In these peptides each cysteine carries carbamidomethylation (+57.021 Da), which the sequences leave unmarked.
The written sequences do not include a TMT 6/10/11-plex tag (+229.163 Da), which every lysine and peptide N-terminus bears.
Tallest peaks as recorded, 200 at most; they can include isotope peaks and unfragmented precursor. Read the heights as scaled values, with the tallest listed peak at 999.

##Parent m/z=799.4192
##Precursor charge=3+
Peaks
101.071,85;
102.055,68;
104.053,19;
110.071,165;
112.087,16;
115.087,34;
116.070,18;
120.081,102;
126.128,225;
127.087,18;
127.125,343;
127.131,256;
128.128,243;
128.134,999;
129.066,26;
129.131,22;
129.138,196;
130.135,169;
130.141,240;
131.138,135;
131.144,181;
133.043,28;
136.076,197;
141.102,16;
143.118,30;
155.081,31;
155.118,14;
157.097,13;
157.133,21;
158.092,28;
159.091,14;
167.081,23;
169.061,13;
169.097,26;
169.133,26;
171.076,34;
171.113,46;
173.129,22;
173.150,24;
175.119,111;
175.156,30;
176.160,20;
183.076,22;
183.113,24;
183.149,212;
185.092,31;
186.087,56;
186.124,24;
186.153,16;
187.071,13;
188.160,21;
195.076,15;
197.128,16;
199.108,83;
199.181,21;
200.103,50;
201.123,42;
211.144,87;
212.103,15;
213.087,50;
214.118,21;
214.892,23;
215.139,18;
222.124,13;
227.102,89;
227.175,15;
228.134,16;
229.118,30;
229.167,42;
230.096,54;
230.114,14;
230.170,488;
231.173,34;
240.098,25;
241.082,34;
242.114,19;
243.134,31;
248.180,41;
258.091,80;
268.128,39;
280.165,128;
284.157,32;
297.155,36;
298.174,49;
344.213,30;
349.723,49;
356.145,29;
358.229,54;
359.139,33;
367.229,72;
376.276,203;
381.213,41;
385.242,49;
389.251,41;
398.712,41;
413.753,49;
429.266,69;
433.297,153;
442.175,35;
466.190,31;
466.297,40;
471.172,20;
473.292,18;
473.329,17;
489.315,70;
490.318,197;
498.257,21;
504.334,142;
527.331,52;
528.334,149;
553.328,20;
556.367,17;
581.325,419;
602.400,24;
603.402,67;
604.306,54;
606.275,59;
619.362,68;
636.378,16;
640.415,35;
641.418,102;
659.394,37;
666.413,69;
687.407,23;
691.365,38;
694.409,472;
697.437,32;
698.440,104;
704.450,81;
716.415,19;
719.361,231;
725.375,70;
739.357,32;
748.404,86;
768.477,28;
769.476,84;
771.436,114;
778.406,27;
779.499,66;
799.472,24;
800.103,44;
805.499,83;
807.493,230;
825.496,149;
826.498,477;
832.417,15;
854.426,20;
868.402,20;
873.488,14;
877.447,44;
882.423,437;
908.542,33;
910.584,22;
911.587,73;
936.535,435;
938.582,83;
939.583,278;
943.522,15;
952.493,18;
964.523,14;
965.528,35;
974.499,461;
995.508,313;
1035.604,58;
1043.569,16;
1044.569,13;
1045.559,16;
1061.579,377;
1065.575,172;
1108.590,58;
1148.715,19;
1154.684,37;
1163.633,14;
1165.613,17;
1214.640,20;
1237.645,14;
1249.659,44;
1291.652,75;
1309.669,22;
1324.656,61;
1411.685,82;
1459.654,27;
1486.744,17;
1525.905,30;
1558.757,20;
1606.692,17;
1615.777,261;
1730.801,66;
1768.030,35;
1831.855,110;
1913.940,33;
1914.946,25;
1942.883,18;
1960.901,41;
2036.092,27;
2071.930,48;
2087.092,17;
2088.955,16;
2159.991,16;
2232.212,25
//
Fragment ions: 128.134 [reporter] | 230.170 [intact tag] | 974.499 [y7] | 882.423 [b5] | 127.125 [reporter] | 995.508 [b6] | 127.131 [reporter] | 128.128 [reporter] | 130.141 [reporter] | 719.361 [b4] | 126.128 [reporter] | 376.276 [y1] | 136.076 [imm Y] | 129.138 [reporter] | 131.144 [reporter] | 130.135 [reporter] | 433.297 [y2] | 504.334 [y3] | 131.138 [reporter] | 280.165 [int SIP-H2O] | 748.404 [y5] | 1291.652 [b10-H2O] | 619.362 [y4] | 102.055 [imm E] | 606.275 [b3] | 1108.590 [b7] | 298.174 [int SIP] | 877.447 [y6] | 691.365 [a4] | 231.173 [intact tag iso1] | 356.145 [int PEE] | 133.043 [imm C(cam)] | 129.131 [reporter] | 1309.669 [b10] | 854.426 [a5] | 471.172 [int PEED] | 1165.613 [b8] | 228.134 [int IGG]
Sequences that fit:
  ECSIYLIGGSIPEEDAGK - almost certain
Modified residues: only the fixed ones
Formula: C99[13C]8H172N22[15N]2O35S
Mass error: +0.5 ppm
Intensity explained: 41%
Backbone bonds with an ion: 14 of 17
Protein match: Omega-amidase NIT2 (NIT2, Q9NQR4)
Position in protein: 75-92
Taxon: Homo sapiens

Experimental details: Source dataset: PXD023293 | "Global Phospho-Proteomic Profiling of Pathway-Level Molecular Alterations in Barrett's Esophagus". Taxon: Homo sapiens. The sample: material: esophageal biopsy; multiplexed: Barrett's esophagus, paired adjacent normal and non-Barrett's control biopsies. The digest was prepared with trypsin. Recorded on Q Exactive HF-X. Fragment peaks have been charge-reduced to 1+ wherever their charge could be determined.